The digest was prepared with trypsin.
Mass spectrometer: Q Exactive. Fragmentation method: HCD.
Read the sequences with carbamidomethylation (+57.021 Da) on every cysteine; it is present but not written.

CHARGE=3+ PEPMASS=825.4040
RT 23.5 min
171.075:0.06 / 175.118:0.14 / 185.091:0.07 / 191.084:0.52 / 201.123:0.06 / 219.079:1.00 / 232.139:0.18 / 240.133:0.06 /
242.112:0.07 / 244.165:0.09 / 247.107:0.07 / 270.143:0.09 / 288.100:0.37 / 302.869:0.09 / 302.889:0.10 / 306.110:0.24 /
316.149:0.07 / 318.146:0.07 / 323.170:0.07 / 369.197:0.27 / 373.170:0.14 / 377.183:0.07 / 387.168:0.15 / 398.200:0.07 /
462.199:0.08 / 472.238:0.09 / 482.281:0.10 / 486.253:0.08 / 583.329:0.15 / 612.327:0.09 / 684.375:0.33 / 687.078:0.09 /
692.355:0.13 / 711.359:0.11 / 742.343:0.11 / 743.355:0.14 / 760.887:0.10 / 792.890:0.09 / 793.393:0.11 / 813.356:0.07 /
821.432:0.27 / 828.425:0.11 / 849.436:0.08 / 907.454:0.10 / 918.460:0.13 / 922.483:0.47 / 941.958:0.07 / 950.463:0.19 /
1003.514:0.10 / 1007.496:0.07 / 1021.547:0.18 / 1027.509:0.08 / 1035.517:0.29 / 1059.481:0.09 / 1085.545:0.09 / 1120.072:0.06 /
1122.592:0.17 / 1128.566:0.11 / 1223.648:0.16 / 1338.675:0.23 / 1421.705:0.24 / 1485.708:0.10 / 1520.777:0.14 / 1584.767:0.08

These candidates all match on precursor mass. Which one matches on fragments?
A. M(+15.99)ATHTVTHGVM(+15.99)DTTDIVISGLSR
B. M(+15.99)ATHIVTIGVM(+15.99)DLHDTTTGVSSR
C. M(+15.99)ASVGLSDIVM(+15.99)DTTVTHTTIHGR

Answer: C, M(+15.99)ASVGLSDIVM(+15.99)DTTVTHTTIHGR. Matched b and y ion counts: 3 for A, 3 for B and 24 for C.

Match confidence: 99%
Annotation: y(1) = 175.118 | a(2) = 191.084 | int LS = 201.123 | b(2) = 219.079 | y(2) = 232.139 | b(3)-CH4SO = 242.112 | b(3)-H2O = 288.100 | b(3) = 306.110 | int LSD = 316.149 | y(3) = 369.197 | int GLSD = 373.170 | b(4)-H2O = 387.168 | b(5)-CH4SO = 398.200 | b(5) = 462.199 | y(4) = 482.281 | y(5) = 583.329 | y(11)++ = 612.327 | y(6) = 684.375 | y(13)-CH4SO++ = 711.359 | y(13)++ = 743.355 | y(14)-CH4SO++ = 760.887 | y(14)++ = 792.890 | y(14)++ isotope = 793.393 | y(7) = 821.432 | y(15)++ = 849.436 | y(17)-CH4SO++ = 918.460 | y(8) = 922.483 | y(17)-NH3++ = 941.958 | y(17)++ = 950.463 | y(19)-CH4SO++ = 1003.514 | y(9) = 1021.547 | y(19)++ = 1035.517 | y(10) = 1122.592 | y(21)++ = 1128.566 | y(11) = 1223.648 | y(12) = 1338.675 | y(13)-CH4SO = 1421.705 | y(13) = 1485.708 | y(14)-CH4SO = 1520.777 | y(14) = 1584.767